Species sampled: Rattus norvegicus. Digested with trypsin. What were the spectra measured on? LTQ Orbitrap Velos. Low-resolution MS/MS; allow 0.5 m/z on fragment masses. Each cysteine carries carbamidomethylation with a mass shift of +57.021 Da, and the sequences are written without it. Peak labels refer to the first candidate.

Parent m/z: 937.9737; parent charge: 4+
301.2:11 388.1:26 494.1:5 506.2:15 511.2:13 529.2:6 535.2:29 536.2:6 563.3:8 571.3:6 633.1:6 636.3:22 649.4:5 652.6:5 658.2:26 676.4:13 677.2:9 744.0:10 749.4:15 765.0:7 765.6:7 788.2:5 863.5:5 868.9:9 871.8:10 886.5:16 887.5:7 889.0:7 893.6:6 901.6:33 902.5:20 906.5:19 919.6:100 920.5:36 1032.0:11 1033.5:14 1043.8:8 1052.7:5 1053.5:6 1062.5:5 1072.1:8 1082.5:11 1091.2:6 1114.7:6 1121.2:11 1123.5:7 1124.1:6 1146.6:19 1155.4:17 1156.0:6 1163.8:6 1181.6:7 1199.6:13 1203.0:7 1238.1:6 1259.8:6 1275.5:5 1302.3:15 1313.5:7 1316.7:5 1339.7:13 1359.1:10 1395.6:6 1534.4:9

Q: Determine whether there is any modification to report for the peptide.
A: Nope.

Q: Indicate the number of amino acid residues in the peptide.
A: Peptide length = 33 residues.

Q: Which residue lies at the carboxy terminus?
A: Lysine, K.

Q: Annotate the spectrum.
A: 906.5 = b25+++; 1146.6 = y9+; 1155.4 = y20++; 886.5 = y7+; 1302.3 = b24++; 749.4 = b14++; 1033.5 = y8+; 511.2 = y4-NH3+; 1032.0 = b28+++; 1121.2 = y30+++; 1359.1 = b25++; 887.5 = y7+ M+1; 1156.0 = b22++; 1091.2 = y18++; 1163.8 = y31+++; 1053.5 = y17-H2O++; 1062.5 = y17++; 1275.5 = y10+

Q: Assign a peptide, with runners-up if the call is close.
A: FLKPPGSDVLCILGAGVQAYSHYEIFTEQFSFK (99%)

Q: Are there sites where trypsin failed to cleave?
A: Missed sites: 0.

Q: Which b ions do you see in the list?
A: b14, b22, b24, b25 and b28.